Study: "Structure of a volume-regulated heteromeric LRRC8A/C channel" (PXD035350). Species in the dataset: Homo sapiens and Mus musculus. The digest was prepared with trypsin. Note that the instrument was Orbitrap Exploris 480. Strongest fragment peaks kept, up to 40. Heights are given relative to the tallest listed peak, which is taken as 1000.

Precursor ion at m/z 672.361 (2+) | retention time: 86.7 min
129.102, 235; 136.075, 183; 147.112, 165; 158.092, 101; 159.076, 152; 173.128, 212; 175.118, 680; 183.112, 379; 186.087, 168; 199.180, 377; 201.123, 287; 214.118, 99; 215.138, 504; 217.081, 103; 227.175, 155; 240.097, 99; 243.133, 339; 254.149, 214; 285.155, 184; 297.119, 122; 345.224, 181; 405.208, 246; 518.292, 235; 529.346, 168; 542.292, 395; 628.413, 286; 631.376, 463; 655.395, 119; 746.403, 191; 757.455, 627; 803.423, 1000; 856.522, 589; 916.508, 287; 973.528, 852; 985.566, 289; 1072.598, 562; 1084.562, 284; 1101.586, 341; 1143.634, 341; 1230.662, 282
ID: LEQGLGDLLTER, high, 99%
Explained intensity: 53% | Backbone bonds with an ion: 9 of 11 | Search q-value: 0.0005 | Protein: E3 ubiquitin-protein ligase BRE1A (RNF20, Q5VTR2) | Organism: Homo sapiens | Residues whose order the peaks leave open: L1-E2, T10-E11
Interpreted peaks: y1-NH3 at 158.09, y1 at 175.12, internal QG at 186.09, internal LL-CO at 199.18, a2 at 215.14, internal LL at 227.18, b2 at 243.13, y3 at 405.21, y4 at 518.29, y10-H2O^2+ at 542.29, y5 at 631.38, y6 at 746.40, y7 at 803.42, y8 at 916.51, y9 at 973.53, y10-NH3 at 1084.56, y10 at 1101.59